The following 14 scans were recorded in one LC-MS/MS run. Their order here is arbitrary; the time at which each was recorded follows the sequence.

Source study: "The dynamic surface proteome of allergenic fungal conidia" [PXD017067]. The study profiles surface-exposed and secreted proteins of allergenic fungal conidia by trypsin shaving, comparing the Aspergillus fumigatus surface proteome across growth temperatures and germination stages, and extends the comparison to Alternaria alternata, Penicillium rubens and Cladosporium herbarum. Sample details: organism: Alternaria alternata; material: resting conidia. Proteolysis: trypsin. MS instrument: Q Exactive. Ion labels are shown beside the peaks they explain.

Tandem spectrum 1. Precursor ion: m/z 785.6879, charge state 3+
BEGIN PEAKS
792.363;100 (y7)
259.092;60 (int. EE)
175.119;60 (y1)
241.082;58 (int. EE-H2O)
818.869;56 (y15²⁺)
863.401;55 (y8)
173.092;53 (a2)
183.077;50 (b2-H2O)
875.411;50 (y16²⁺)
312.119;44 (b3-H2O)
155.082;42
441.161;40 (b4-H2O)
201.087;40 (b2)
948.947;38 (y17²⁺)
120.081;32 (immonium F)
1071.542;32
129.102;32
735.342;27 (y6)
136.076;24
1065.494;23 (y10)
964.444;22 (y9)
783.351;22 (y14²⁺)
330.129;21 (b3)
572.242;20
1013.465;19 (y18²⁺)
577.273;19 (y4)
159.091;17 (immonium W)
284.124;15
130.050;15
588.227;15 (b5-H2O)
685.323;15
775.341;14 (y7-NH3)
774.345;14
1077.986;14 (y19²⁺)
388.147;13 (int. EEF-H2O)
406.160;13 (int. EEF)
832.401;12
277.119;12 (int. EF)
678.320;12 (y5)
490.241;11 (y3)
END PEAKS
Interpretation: EAEEFLANRDDTTAGGTSWER
Confidence: 0.99
Eluted at 31.7 min

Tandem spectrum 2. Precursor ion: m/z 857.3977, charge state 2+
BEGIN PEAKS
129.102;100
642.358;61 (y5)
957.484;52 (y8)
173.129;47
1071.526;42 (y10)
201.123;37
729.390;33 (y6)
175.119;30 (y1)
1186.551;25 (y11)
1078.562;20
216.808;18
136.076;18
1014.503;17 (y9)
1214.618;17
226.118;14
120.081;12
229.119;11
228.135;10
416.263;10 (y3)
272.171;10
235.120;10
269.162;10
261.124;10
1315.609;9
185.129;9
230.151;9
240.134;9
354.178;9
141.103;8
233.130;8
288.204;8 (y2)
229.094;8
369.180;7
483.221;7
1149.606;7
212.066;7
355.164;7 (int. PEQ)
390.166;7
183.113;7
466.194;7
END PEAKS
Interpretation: LGNNEDGGPMSPEQIR
Confidence: 0.99
Eluted at 25.3 min

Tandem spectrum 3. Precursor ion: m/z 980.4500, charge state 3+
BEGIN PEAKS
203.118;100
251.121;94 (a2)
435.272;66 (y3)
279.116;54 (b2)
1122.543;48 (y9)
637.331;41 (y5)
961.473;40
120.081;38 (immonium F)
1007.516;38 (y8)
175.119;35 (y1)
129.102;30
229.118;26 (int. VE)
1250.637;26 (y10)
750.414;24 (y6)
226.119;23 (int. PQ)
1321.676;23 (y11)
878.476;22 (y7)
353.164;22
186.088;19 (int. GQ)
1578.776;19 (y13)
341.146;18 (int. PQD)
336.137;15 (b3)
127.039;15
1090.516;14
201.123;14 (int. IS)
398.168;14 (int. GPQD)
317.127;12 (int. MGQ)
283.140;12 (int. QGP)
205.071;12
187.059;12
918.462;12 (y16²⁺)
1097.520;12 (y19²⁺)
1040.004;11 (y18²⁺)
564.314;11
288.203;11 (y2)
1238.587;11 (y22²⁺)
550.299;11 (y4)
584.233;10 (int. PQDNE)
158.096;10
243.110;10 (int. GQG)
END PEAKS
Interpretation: FMGQGPQDNESAVEQAKDEQISDFIR
Confidence: 0.99
Eluted at 39.2 min

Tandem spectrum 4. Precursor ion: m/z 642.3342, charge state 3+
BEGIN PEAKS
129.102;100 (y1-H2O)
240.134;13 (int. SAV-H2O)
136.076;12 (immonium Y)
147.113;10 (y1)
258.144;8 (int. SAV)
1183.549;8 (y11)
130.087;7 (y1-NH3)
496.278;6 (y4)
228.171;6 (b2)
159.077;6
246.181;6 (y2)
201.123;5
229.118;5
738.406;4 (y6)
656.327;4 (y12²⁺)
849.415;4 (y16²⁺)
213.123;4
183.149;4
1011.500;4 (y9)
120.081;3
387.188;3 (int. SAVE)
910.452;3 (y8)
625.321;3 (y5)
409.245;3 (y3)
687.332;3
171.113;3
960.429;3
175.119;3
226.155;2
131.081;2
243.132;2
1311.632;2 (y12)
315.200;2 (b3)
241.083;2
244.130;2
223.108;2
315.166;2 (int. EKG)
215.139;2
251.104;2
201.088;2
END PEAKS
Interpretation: VKSAVEKGDTGDLESYVK
Confidence: 0.99
Eluted at 21.0 min

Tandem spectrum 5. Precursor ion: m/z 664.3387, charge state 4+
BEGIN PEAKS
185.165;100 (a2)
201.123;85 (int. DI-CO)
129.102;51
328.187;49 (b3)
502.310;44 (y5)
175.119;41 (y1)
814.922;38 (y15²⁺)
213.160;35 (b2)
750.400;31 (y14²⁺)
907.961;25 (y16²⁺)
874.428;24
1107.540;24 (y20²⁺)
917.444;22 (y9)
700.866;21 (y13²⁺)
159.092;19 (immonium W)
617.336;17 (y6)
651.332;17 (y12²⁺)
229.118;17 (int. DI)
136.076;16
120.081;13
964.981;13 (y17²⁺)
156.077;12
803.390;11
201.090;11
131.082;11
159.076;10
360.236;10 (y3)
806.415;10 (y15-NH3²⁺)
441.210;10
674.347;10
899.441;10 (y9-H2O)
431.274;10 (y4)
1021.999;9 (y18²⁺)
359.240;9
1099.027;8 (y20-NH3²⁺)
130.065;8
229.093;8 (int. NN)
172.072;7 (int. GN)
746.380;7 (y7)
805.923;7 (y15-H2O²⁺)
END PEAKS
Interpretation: LVDIGNNNWEVVREVGNEDAAGKR
Confidence: 0.99
Probably mixed in: ASGTEDAVRVYAEAETKAEAEDLAR (4+, m/z 663.82): 159.076 -> b2, 359.240 -> y3, 674.347 -> y6, 803.390 -> y7, 874.428 -> y8
Eluted at 35.4 min

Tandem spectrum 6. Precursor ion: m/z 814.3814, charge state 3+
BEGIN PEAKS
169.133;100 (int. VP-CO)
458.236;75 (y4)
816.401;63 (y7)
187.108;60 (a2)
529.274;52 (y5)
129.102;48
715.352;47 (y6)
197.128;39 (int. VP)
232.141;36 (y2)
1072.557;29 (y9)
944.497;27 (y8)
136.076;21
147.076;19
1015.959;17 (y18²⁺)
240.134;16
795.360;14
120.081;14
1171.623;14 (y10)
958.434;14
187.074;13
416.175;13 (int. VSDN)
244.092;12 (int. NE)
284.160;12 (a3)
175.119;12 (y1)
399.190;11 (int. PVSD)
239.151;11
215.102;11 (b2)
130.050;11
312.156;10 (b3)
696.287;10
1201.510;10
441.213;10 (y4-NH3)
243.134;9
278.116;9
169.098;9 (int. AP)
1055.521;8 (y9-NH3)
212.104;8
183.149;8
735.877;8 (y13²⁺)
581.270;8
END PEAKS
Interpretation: DVPVSDNEDNNAVQKTWAPEGR
Confidence: 0.99
Eluted at 29.7 min

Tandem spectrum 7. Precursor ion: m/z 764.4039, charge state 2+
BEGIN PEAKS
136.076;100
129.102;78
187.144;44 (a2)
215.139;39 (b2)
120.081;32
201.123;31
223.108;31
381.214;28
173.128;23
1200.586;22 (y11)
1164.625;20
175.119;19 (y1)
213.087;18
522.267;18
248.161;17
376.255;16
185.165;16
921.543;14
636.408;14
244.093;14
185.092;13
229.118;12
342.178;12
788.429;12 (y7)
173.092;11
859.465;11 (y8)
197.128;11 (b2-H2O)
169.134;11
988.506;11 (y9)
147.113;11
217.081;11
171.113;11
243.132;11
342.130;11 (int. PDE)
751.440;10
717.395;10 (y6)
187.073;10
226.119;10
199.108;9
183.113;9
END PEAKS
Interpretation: TILPDEAAVENVTR
Confidence: 0.99
Eluted at 36.3 min

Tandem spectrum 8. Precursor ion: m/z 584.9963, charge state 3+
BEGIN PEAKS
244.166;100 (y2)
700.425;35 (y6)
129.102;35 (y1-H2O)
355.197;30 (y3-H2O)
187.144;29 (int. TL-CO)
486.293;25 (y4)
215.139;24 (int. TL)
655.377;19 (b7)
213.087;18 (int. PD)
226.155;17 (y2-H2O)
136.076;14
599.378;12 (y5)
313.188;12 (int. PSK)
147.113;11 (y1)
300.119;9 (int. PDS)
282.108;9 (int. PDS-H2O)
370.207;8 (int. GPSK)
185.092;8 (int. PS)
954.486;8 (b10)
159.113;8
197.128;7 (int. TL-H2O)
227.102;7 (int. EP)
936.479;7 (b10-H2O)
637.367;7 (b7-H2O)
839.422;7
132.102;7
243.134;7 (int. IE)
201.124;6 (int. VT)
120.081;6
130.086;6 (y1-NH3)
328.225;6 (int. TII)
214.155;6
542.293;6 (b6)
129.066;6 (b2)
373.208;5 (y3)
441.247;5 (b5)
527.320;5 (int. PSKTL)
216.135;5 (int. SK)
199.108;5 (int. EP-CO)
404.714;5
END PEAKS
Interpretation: AGPSKTLPDSVTIIEPK
Confidence: 0.99
Eluted at 31.9 min

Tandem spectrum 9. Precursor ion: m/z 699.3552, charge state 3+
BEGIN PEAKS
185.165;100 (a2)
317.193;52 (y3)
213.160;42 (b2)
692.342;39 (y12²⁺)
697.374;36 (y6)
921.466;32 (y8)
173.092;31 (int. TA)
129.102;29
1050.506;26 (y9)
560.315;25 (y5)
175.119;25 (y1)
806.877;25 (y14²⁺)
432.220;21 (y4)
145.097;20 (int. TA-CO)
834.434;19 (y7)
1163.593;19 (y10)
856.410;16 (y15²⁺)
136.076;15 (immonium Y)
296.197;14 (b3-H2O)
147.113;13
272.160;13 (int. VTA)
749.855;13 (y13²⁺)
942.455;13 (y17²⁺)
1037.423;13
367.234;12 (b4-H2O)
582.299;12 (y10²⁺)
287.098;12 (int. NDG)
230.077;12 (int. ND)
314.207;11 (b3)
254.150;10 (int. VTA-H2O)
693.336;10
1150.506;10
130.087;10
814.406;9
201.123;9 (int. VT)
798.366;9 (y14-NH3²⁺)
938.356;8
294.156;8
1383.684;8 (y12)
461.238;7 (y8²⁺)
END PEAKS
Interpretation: LVTAVNDGYLESHHKDAAR
Confidence: 0.99
Eluted at 18.2 min

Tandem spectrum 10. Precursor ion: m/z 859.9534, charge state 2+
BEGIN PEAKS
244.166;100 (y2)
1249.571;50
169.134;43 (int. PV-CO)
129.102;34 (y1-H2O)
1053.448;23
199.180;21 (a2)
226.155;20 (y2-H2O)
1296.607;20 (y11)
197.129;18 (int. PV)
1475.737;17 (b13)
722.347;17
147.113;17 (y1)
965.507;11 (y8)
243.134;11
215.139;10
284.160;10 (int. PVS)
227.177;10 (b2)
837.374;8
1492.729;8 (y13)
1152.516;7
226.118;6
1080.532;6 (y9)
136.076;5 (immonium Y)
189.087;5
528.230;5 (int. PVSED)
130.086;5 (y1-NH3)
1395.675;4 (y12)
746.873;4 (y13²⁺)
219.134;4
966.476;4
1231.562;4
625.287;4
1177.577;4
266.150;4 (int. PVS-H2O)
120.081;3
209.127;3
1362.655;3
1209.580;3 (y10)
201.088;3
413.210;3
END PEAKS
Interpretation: ILPVSEDSSYRLDPK
Confidence: 0.99
Eluted at 29.8 min

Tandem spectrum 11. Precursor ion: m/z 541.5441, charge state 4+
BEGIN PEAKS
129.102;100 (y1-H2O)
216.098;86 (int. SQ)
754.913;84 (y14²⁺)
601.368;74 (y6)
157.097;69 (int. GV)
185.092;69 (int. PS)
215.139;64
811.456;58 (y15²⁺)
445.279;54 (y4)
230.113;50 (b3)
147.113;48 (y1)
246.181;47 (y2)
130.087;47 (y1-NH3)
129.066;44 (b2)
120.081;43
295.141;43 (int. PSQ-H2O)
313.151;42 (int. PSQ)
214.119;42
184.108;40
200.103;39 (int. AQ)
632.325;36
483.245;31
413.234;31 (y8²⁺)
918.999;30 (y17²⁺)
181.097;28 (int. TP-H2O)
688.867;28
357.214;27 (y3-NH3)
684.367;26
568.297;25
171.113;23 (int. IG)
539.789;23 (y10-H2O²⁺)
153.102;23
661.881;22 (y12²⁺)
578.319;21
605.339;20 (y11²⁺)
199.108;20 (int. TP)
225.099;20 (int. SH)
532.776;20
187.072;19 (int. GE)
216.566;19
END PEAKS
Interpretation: GATPSQIGEILRDSHGVAQVK
Confidence: 0.99
Eluted at 33.1 min

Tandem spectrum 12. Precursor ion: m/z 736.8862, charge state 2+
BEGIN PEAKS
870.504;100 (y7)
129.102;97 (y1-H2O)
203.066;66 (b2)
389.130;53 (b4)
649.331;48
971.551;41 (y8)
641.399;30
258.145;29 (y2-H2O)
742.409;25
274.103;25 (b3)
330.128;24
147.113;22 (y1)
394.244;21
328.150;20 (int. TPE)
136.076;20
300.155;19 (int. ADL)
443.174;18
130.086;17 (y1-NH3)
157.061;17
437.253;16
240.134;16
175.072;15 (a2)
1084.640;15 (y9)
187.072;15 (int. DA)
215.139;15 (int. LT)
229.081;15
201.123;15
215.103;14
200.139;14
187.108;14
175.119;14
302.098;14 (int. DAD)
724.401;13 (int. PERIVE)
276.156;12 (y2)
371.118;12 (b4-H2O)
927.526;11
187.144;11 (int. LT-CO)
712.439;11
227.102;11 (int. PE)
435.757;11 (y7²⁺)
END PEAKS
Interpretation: SDADLTPERIVEK
Confidence: 0.99
Eluted at 23.8 min

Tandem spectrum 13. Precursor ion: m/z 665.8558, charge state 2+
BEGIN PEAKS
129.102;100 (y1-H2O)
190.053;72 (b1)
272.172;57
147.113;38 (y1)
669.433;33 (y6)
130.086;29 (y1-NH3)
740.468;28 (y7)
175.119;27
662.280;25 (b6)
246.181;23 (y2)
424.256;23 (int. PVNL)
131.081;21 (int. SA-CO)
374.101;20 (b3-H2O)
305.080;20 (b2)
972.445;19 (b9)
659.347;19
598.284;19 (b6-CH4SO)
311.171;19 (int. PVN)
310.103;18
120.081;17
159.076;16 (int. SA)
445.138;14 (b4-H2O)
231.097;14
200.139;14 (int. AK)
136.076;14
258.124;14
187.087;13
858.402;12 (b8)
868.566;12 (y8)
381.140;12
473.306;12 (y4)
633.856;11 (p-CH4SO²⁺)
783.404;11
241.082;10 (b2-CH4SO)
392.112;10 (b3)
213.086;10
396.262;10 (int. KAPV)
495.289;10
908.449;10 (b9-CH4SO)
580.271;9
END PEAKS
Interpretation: (ac)-M(ox)DSAKAPVNLVK
Confidence: 0.99
Eluted at 25.5 min

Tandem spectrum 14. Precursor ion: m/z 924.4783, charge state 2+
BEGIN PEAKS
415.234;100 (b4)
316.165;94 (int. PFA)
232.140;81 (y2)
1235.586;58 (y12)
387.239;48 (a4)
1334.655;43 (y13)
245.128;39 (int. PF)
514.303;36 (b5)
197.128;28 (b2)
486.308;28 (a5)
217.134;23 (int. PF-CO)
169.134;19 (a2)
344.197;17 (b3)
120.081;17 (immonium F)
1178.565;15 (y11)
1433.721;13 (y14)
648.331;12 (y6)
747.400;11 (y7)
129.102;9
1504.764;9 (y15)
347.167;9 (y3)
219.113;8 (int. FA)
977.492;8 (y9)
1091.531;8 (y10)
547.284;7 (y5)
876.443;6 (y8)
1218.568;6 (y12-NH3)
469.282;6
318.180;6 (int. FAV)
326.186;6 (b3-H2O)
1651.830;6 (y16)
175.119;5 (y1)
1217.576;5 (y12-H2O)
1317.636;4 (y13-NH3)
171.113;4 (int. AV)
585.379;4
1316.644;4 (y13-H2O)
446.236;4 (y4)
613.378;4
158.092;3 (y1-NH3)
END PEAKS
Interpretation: VPFAVVGSNTEVTTVDGR
Confidence: 0.99
Eluted at 37.7 min